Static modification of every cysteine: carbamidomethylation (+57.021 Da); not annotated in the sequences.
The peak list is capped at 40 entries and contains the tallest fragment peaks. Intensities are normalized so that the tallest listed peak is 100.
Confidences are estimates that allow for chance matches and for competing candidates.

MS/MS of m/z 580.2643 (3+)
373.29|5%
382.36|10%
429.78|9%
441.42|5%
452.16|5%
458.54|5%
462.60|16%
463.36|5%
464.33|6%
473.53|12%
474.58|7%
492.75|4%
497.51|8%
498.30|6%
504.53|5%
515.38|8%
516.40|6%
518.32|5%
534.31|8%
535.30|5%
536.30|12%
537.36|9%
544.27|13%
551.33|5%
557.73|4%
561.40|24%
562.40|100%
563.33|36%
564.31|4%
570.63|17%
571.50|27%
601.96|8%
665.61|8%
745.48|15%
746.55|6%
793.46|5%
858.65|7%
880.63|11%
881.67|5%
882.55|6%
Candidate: CLDPCVISQEIM[Oxidation]EK via the M+1 peak
Reliability: 35%
Could also be: CLDPCVISQ[Deamidated]EIM[Oxidation]EK, 10%; something else, 55%
Deamidation and a 13C precursor both add about 1 Da.
Precursor neutral mass: 1737.771 Da (M+1 peak)
Explained peaks under the best match: y4 = 536.30; y5 = 665.61; y6 = 793.46; y7 = 880.63; y8^2 = 497.51; b6 = 745.48; b7 = 858.65; b7^2 = 429.78; b8^2 = 473.53; b10^2 = 601.96; b6 13C = 746.55; y7 13C = 881.67

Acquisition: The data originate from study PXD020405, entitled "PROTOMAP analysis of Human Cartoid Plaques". The sample analysed here came from Homo sapiens. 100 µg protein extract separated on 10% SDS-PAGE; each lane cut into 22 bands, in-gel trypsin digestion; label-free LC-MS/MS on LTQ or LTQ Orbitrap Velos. Recorded for this sample: material: carotid atherosclerotic plaque tissue; clinical group: carotid atherosclerosis; method: SDS-PAGE in-gel tryptic digest, label-free LC-MS/MS; fraction: gel band 17. Proteins were proteolysed with trypsin. Fragmentation was carried out by CID. Fragment m/z values are accurate only to about 0.5.